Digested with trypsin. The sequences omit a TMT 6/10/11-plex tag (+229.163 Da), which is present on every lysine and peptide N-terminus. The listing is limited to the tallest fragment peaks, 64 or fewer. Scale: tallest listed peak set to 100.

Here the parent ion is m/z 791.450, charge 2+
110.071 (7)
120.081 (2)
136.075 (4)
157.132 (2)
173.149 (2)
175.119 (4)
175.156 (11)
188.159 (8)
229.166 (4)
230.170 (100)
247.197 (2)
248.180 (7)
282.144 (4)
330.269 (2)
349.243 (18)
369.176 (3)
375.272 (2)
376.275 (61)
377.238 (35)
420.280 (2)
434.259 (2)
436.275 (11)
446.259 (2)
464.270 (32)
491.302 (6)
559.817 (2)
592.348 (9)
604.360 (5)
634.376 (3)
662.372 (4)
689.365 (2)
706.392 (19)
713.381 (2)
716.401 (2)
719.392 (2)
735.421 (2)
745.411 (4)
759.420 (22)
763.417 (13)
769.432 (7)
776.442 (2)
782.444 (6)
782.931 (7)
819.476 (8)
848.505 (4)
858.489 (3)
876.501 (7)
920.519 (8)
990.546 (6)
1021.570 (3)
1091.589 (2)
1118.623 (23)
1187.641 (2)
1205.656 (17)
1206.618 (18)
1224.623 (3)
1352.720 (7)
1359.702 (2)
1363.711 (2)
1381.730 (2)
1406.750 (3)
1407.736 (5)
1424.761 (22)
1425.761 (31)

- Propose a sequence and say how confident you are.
  FSPTTINTDK
Match probability: 99%

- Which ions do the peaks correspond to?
  imm(F) at 120.081, intact tag at 230.170, a_1 at 349.243, y_1 at 376.275, b_1 at 377.238, a_2 at 436.275, b_2-H2O at 446.259, b_2 at 464.270, y_2 at 491.302, y_8^2+ at 559.817, y_3 at 592.348, a_4 at 634.376, b_4 at 662.372, y_4-NH3 at 689.365, y_4 at 706.392, a_5 at 735.421, b_5-H2O at 745.411, b_5 at 763.417, precursor-H2O^2+ at 782.444, precursor-NH3^2+ at 782.931, y_5 at 819.476, a_6 at 848.505, b_6-H2O at 858.489, b_6 at 876.501, y_6 at 920.519, b_7 at 990.546, y_7 at 1021.570, b_8 at 1091.589, y_8 at 1118.623, y_9-H2O at 1187.641, y_9 at 1205.656, b_9 at 1206.618

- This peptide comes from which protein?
  PfSec61 (PfSec61, O60992), residues 196 to 205.

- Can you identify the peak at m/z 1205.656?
  The peak at m/z 1205.656 belongs to y_9, i.e. the last 9 residues (SPTTINTDK), charge 1+.